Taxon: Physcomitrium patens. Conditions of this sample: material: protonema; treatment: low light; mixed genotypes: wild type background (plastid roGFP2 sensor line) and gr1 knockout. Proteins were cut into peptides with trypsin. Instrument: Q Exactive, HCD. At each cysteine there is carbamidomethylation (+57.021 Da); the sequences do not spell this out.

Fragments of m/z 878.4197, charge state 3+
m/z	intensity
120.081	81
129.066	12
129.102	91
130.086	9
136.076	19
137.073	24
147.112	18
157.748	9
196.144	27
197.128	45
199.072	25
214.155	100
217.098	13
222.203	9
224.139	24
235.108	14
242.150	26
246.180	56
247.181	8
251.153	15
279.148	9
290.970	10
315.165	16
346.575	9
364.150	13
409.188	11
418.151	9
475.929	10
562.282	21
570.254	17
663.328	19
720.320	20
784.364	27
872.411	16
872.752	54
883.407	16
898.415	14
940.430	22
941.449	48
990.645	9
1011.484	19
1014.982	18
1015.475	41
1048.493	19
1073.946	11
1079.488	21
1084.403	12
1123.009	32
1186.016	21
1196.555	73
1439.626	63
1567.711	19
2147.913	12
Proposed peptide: QIFSEFSGGIKPSEDAGGYTGSGDVK - firm
PTMs: none; Molecular formula: C115H173N29O42; Theoretical neutral mass: 2632.2293 Da; Mass error: +3.0 ppm; Intensity explained: 78%; Cleavages seen: 14 of 25; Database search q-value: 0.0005; From protein: 2-oxoglutarate dehydrogenase, mitochondrial (LOC112275989, A0A2K1IIE6); Location: 336-361; Protein's organism: Physcomitrium patens; Observed mass: 2632.237 Da
Interpreted peaks:
120.08 F immonium
129.07 int. AG
129.10 y1-H2O
130.09 y1-NH3
136.08 Y immonium
147.11 y1
214.16 a2
217.10 int. FS-H2O
224.14 b2-H2O
235.11 int. FS
242.15 b2
246.18 y2
315.17 int. SGGI
364.15 int. FSE
562.28 y6
663.33 y7
720.32 y15++
784.36 y16++
872.41 precursor-H2O+++
872.75 precursor-NH3+++
883.41 y9
940.43 y10
941.45 y20++
1011.48 y11
1014.98 y21++
1015.48 y21++ iso1
1048.49 b10-H2O
1079.49 y22++
1123.01 y23++
1186.02 b24-NH3++
1196.56 y24++
1439.63 y15
1567.71 y16